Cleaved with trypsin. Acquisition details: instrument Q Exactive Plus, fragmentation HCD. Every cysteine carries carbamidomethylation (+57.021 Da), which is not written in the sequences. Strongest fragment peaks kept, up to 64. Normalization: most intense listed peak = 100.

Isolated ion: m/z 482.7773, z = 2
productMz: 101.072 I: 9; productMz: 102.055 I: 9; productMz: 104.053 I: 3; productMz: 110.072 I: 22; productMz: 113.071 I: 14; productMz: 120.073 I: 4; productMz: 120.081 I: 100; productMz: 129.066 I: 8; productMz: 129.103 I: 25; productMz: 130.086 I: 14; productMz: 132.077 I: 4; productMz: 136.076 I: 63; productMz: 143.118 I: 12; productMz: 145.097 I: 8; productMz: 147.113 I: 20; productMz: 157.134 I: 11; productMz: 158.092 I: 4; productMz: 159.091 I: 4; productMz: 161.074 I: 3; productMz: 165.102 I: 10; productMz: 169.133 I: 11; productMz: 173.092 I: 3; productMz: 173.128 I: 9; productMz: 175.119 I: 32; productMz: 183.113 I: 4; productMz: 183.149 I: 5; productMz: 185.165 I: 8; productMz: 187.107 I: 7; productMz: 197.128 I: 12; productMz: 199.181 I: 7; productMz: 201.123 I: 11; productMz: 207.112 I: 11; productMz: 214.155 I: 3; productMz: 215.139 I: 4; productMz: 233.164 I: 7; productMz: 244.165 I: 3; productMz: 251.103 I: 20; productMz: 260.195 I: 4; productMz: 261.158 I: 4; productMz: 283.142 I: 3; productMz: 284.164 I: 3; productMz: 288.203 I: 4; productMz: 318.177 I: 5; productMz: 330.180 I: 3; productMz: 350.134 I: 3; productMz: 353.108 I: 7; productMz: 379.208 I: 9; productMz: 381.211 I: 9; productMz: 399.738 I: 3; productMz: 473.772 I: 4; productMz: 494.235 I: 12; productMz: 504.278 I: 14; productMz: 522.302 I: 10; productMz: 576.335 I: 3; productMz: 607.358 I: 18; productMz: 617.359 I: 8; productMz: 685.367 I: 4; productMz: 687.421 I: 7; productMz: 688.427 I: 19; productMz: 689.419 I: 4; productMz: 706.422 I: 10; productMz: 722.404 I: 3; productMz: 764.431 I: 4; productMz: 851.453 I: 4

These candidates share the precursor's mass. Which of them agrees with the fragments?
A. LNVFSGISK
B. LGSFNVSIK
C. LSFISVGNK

Answer: C
Matched b and y ion counts: 2 for A, 3 for B and 8 for C.

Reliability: confident, 99%
Fragment matches:
* 120.08 = Imm-F
* 129.10 = y1-H2O
* 147.11 = y1
* 130.09 = y1-NH3
* 504.28 = y5
* 201.12 = b2
* 173.13 = a2
* 617.36 = y6
* 318.18 = y3
* 764.43 = y7
* 473.77 = parent-H2O²⁺
* 183.11 = b2-H2O
* 851.45 = y8
* 261.16 = y2
* 330.18 = b3-H2O